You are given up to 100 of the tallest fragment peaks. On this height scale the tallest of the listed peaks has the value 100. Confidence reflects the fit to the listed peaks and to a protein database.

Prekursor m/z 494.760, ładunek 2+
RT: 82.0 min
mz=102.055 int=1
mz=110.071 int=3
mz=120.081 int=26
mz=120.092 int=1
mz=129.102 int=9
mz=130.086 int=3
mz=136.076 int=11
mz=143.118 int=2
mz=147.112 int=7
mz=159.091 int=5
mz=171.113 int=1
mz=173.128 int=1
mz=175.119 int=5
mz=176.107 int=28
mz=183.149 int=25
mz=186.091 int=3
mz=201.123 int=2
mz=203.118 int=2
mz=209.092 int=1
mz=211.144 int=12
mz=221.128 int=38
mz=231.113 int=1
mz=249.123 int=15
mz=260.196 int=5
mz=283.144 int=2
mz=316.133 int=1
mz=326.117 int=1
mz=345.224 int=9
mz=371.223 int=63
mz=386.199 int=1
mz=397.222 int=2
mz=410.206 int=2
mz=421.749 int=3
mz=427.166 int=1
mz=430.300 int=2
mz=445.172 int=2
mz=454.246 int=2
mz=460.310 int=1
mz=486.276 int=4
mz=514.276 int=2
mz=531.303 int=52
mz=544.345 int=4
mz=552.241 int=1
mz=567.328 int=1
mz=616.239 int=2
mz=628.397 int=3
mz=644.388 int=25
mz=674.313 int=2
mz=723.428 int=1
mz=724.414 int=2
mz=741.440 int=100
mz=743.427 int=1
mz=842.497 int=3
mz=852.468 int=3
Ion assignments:
y1 +K	147.11
y2 +L	260.20
y4 +GI	430.30
y5 +N	544.35
b4	445.17
b6 +NG	616.24
y1-H2O	129.10
y1-NH3	130.09
b3-H2O	326.12
b4-H2O	427.17
a3	316.13
Candidate: C(pyrocam)SITNGILK (0.70)

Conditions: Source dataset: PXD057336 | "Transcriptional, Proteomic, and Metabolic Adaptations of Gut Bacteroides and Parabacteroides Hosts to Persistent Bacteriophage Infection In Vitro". The peptides come from proteins digested with trypsin. Peptides were fragmented with HCD and the spectra were recorded on Orbitrap Exploris 480.